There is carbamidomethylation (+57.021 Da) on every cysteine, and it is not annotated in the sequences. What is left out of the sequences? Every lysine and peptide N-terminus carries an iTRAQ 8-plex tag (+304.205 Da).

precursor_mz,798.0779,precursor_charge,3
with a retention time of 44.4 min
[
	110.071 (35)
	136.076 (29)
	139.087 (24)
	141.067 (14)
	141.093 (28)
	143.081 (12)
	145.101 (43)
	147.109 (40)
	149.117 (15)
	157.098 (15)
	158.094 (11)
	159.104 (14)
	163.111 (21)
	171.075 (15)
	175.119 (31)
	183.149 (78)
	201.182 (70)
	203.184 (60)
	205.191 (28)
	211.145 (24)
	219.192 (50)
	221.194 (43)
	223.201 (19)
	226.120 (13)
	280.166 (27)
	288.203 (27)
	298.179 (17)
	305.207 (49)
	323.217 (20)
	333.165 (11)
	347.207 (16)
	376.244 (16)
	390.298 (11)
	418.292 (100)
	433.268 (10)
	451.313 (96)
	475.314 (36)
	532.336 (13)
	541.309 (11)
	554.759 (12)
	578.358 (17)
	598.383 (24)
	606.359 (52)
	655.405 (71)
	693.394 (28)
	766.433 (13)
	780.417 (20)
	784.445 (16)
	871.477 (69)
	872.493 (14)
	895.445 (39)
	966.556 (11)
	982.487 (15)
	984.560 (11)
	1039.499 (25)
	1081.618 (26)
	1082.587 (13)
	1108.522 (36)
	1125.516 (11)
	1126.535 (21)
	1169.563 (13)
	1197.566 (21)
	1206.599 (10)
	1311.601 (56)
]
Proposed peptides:
1. IGMSSDSGSANPLSEGFK	confident, 99%
Mods: only the fixed ones | Elemental formula: C88[13C]14H166N26[15N]2O35S | Monoisotopic mass: 2391.2201 Da | Mass error: -3.5 ppm | Share of listed intensity explained: 51% | Backbone bonds with an ion: 17 of 17 | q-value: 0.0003 | Order not shown by the fragments: none
Annotation: y1 at 451.313 | y2 at 598.383 | y3 at 655.405 | y4 at 784.445 | y5 at 871.477 | y6 at 984.560 | y7 at 1081.618 | y7 2+ at 541.309 | b1 at 418.292 | b2 at 475.314 | b3 at 606.359 | b4 at 693.394 | b5 at 780.417 | b6 at 895.445 | b7 at 982.487 | b8 at 1039.499 | b9 at 1126.535 | b10 at 1197.566 | b11 at 1311.601 | y4-H2O at 766.433 | y6-H2O at 966.556 | b9-H2O at 1108.522 | a1 at 390.298 | a3 at 578.358 | a10 at 1169.563 | int PL-CO at 183.149 | int PL at 211.145

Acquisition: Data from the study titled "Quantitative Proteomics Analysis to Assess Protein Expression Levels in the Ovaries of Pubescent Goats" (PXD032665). This one is from Capra hircus. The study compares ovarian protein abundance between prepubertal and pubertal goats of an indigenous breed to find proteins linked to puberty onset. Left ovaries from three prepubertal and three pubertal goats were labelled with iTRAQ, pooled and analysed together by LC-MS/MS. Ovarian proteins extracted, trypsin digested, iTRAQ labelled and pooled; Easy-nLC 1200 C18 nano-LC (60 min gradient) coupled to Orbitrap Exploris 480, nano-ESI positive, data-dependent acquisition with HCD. Experimental condition: strain: Anhui white goat; material: ovary; itraq mix: prepubertal and pubertal ovaries. The digest was prepared with trypsin.